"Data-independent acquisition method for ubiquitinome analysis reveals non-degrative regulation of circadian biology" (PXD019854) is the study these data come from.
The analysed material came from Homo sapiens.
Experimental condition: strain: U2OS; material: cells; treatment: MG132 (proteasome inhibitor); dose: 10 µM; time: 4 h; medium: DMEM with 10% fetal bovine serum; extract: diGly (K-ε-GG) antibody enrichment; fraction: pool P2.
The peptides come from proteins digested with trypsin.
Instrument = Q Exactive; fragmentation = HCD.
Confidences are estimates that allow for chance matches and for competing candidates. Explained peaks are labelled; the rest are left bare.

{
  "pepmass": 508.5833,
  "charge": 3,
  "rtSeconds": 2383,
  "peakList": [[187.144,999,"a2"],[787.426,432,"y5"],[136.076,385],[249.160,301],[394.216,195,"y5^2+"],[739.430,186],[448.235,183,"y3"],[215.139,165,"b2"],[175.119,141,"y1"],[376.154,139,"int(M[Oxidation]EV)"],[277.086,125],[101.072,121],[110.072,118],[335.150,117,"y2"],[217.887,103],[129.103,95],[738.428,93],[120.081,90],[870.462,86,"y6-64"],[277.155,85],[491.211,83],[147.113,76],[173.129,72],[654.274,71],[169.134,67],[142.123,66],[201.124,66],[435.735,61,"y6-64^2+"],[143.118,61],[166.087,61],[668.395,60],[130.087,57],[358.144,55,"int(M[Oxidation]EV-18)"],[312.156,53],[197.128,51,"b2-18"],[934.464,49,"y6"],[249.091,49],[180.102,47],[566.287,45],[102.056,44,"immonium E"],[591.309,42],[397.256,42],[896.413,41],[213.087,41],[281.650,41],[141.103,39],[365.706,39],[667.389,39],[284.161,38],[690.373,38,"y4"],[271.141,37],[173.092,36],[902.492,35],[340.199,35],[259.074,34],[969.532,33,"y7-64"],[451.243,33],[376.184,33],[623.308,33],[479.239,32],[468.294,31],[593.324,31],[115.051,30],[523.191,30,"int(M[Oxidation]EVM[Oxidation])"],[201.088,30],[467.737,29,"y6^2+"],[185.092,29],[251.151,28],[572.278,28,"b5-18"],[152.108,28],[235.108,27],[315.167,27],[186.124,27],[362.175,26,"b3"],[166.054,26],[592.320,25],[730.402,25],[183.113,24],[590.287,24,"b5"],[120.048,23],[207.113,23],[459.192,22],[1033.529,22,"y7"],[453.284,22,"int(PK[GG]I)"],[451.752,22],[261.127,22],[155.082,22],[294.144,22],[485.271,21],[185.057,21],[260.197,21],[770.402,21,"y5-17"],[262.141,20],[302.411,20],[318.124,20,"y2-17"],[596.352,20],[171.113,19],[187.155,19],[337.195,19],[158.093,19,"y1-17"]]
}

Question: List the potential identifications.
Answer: TLM[Oxidation]EVM[Oxidation]PK[GG]IC[Carbamidomethyl]R (confidence 0.99)

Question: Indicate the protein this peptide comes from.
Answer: Cytoplasmic FMR1-interacting protein 1 (CYFIP1, Q7L576), residues 951 to 961.

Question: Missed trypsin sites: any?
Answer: Zero.

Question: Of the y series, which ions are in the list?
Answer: y1, y2, y3, y4, y5, y6 and y7.

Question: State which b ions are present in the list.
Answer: b2, b3 and b5.